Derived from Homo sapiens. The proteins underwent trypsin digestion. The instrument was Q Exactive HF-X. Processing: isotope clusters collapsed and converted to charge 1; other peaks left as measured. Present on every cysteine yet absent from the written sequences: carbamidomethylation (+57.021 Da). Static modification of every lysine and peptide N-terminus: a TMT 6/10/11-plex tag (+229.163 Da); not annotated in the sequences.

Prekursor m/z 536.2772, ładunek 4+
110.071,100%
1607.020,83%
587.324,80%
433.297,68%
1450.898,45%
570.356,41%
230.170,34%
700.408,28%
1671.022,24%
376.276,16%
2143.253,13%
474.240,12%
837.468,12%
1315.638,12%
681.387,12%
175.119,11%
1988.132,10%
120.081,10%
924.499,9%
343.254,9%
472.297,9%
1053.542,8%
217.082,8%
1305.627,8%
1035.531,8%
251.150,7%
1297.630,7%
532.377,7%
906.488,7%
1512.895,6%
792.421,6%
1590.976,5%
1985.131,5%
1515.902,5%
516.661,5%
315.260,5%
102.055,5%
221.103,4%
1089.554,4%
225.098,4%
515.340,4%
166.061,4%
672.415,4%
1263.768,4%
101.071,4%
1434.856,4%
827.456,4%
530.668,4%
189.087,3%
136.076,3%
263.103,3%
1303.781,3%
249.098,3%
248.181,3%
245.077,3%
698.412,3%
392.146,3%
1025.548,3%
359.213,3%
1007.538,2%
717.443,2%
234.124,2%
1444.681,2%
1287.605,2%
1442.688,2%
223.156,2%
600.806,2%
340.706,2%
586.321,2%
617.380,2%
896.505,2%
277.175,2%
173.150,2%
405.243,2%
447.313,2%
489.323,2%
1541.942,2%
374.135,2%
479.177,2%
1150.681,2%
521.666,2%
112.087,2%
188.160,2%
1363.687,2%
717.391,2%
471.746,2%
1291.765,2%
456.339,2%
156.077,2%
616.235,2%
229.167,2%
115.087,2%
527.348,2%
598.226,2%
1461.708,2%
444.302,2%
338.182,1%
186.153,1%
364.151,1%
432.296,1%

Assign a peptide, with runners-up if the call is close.
LEDLHSEFDEQHGK (99%)

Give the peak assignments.
376.28 (y1); 433.30 (y2); 570.36 (y3); 698.41 (y4); 827.46 (y5); 471.75 (y6²⁺); 1089.55 (y7); 1305.63 (y9); 1442.69 (y10); 343.25 (b1); 472.30 (b2); 587.32 (b3); 700.41 (b4); 837.47 (b5); 924.50 (b6); 1053.54 (b7); 600.81 (b8²⁺); 1315.64 (b9); 1444.68 (b10); 681.39 (y4-NH3); 906.49 (b6-H2O); 1035.53 (b7-H2O); 1297.63 (b9-H2O); 315.26 (a1); 444.30 (a2); 672.42 (a4); 896.51 (a6); 1025.55 (a7); 189.09 (int(SE-CO)); 217.08 (int(SE)); 223.16 (int(LH-CO)); 225.10 (int(HS)); 245.08 (int(ED)); 251.15 (int(LH)); 263.10 (int(FD)); 338.18 (int(LHS)); 364.15 (int(SEF)); 374.14 (int(EFD-H2O)); 392.15 (int(EFD)); 479.18 (int(SEFD)); 101.07 (Q immonium); 102.06 (E immonium); 110.07 (H immonium); 120.08 (F immonium); 230.17 (tag ion)

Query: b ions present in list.
b1, b2, b3, b4, b5, b6, b7, b8, b9 and b10.